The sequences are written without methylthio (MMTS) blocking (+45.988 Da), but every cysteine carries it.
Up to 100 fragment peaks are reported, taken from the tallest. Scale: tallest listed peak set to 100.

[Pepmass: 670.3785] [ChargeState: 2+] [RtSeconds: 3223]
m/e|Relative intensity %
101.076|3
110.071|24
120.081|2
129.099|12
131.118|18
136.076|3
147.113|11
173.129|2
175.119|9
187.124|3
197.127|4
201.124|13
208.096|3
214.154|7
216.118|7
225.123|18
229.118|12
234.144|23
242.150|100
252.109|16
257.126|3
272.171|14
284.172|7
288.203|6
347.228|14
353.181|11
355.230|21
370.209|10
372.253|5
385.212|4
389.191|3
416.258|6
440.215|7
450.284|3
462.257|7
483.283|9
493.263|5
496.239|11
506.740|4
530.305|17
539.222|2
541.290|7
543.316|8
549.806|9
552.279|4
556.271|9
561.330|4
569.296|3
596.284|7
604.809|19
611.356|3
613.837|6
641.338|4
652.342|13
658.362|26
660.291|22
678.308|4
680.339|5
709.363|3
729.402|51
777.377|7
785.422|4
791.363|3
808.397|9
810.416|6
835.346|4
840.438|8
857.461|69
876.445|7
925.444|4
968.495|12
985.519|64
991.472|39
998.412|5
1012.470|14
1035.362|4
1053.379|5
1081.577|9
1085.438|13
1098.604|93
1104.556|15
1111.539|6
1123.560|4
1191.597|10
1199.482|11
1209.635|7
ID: LQLQQAQNQLR
Reliability: high, 99%
Mods: none; Chemical formula: C56H98N20O18; Error: +4.2 ppm; Matched intensity: 52%; Bonds covered: 10 of 10
Peak identities: 175.119 -> y1, 288.203 -> y2, 416.258 -> y3, 530.305 -> y4, 658.362 -> y5, 729.402 -> y6, 857.461 -> y7, 985.519 -> y8, 493.263 -> y8²⁺, 1098.604 -> y9, 549.806 -> y9²⁺, 613.837 -> y10²⁺, 242.150 -> b2, 355.230 -> b3, 611.356 -> b5, 641.338 -> y5-NH3, 840.438 -> y7-NH3, 968.495 -> y8-NH3, 1081.577 -> y9-NH3, 541.290 -> y9-NH3²⁺, 1209.635 -> y10-NH3, 225.123 -> b2-NH3, 214.154 -> a2, 257.126 -> internal QQ, 370.209 -> internal QLQ

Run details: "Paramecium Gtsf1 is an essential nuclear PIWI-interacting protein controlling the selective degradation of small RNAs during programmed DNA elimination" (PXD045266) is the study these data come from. In terms of species, the sample is from Paramecium triaurelia. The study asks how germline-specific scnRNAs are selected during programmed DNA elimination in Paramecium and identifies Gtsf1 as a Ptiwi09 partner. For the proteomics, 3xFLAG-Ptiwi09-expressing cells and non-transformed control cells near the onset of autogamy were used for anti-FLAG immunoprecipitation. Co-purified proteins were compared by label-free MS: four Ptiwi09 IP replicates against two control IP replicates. Recorded for this sample: strain: 51; material: whole cells; time: about 1.5 h before onset of autogamy; extract: anti-FLAG immunoprecipitation. Digestion protease: trypsin. Mass spectrometer used: LTQ Orbitrap Elite.